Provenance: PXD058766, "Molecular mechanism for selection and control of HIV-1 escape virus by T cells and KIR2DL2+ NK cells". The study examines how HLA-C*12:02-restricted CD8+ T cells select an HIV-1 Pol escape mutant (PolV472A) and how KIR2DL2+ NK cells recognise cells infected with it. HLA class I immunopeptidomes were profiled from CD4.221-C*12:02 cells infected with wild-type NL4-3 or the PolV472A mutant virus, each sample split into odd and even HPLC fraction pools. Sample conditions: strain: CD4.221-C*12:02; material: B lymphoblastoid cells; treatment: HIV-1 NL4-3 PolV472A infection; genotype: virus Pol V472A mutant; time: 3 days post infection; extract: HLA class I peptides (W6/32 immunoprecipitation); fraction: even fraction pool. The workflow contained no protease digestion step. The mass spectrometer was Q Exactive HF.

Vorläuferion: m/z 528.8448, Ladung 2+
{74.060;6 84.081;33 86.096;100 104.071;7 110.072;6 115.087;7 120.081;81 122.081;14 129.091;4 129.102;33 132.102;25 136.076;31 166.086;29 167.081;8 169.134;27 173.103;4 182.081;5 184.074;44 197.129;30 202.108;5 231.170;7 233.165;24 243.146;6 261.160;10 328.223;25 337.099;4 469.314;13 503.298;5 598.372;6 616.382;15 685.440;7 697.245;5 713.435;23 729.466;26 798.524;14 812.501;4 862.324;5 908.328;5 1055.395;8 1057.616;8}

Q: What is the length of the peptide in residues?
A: 9 residues long.

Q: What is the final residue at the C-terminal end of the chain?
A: Residue: leucine or isoleucine (L/I).

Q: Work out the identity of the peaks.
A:
132.102: y1 +L
231.170: y2 +V
328.223: y3 +P
261.160: b2 +FL
503.298: b4 +NK
616.382: b5 +L
729.466: b6 +I
598.372: b5-H2O
233.165: a2
169.134: PV-CO internal
197.129: PV internal
243.146: NK internal
469.314: LNKL internal
84.081: imm(K-NH3)
86.096: imm(L/I)
120.081: imm(F)

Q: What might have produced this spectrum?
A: FLNKLIPVL (very high, 99%)